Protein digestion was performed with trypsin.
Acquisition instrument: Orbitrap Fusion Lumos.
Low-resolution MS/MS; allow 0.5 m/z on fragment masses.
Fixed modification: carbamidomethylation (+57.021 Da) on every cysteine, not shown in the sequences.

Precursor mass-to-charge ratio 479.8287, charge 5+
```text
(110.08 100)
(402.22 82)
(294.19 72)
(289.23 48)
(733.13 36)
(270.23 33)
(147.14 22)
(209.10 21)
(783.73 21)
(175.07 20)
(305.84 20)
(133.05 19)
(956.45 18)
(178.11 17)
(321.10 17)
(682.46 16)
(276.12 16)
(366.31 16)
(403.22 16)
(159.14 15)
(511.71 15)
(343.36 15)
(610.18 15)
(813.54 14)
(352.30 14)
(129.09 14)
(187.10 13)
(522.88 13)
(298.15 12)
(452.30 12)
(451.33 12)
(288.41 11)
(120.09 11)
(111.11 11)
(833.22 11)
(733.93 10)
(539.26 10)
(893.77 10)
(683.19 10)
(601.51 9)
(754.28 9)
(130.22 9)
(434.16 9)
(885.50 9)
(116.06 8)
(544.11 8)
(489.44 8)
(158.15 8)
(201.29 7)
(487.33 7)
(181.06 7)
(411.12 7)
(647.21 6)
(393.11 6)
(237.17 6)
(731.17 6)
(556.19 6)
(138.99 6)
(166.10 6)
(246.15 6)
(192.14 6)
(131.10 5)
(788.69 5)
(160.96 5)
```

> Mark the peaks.
| m/z | ion |
|---|---|
| 175.07 | y1 |
| 289.23 | y3 |
| 402.22 | y4 |
| 539.26 | y5 |
| 270.23 | y5++ |
| 610.18 | y6 |
| 305.84 | y6++ |
| 511.71 | y10++ |
| 647.21 | y12++ |
| 682.46 | y13++ |
| 733.13 | y14++ |
| 783.73 | y15++ |
| 522.88 | y15+++ |
| 833.22 | y16++ |
| 601.51 | y17+++ |
| 321.10 | b2 |
| 434.16 | b3 |
| 731.17 | b5 |
| 366.31 | b5++ |
| 893.77 | b15++ |
| 158.15 | y1-NH3 |
| 133.05 | a1 |
| 110.08 | Imm-H |
| 403.22 | y4 iso1 |

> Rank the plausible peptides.
CCLCHVTTANRPSLDAHLGGR (firm, 99%)

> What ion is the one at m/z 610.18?
mz=610.18; ion=y6; description=the last 6 residues (AHLGGR), charge 1+

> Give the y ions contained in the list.
y1, y3, y4, y5, y6, y10, y12, y13, y14, y15, y16 and y17.

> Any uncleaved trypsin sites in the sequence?
No missed cleavages.

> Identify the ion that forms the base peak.
m/z 110.08 corresponds to Imm-H, i.e. the immonium ion of histidine.